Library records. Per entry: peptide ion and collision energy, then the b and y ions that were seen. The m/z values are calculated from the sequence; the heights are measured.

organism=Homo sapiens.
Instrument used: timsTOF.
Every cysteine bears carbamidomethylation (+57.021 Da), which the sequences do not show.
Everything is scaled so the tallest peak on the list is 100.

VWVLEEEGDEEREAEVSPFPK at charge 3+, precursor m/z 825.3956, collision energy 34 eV
286.15 91 b2
288.16 75 y5^2+
385.22 62 b3
498.31 94 b4
575.32 62 y5
580.31 100 y10^2+
627.35 26 b5
644.83 72 y11^2+
674.39 83 y6
756.39 40 b6
795.38 83 y14^2+
803.43 59 y7
859.90 45 y15^2+
874.47 62 y8
924.42 51 y16^2+
942.46 33 b8
988.94 92 y17^2+
1042.48 51 b18^2+
1045.48 63 y18^2+
1095.02 42 y19^2+
1315.57 47 b11

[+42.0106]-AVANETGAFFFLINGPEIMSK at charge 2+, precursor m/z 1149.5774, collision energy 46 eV
398.20 98 b4
607.31 79 y5
628.29 97 b6
685.32 53 b7
704.36 57 y6
756.35 100 b8
761.39 95 y7
875.43 82 y8
903.42 44 b9
988.51 55 y9
1050.49 50 b10
1101.60 66 y10
1248.67 76 y11
1542.80 35 y13
1613.84 49 y14

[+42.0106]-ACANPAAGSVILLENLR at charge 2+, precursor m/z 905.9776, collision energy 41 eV
274.09 34 b2
288.20 34 y2
345.12 30 b3
402.25 41 y3
459.17 100 b4
531.29 55 y4
556.22 59 b5
627.26 44 b6
644.37 32 y5
698.29 31 b7
755.31 47 b8
757.46 47 y6
842.35 19 b9
870.54 69 y7
941.41 15 b10
969.61 15 y8
1054.50 61 b11
1056.64 17 y9
1113.66 85 y10
1167.58 16 b12
1184.70 16 y11
1255.74 14 y12
1280.67 14 b13
1352.79 50 y13
1409.71 11 b14
1466.83 11 y14
1537.87 10 y15

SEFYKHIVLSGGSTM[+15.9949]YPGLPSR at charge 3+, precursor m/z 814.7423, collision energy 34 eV
453.23 81 b7^2+
472.29 72 y4
502.76 89 b8^2+
559.31 44 b9^2+
562.77 75 y10^2+
591.28 59 y11^2+
602.82 49 b10^2+
659.84 48 b12^2+
663.31 84 y13^2+
719.85 41 y14^2+
753.88 100 b14^2+
792.37 32 b6
827.40 58 b15^2+
905.45 98 b7
936.46 68 y8
957.46 43 b17^2+
958.51 42 y18^2+
1004.52 18 b8
1117.60 53 b9
1124.54 52 y10
1181.56 54 y11
1204.64 29 b10
1238.58 46 y12
1318.68 26 b12
1325.62 31 y13

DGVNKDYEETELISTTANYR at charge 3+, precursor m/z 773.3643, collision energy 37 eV
338.18 58 y2
386.17 66 b4
452.23 63 y3
463.24 25 y8^2+
514.26 55 b5
519.78 49 y9^2+
523.26 28 y4
525.72 60 b9^2+
576.25 54 b10^2+
624.31 43 y5
640.77 31 b11^2+
697.31 67 b12^2+
725.36 58 y6
753.85 49 b13^2+
763.87 64 y13^2+
792.35 28 b7
797.37 61 b14^2+
812.39 100 y7
845.40 46 y14^2+
921.39 34 b8
925.47 44 y8
1038.56 43 y9
1050.44 21 b9
1073.52 30 y18^2+
1102.03 31 y19^2+
1151.49 35 b10
1280.53 28 b11
1393.61 16 b12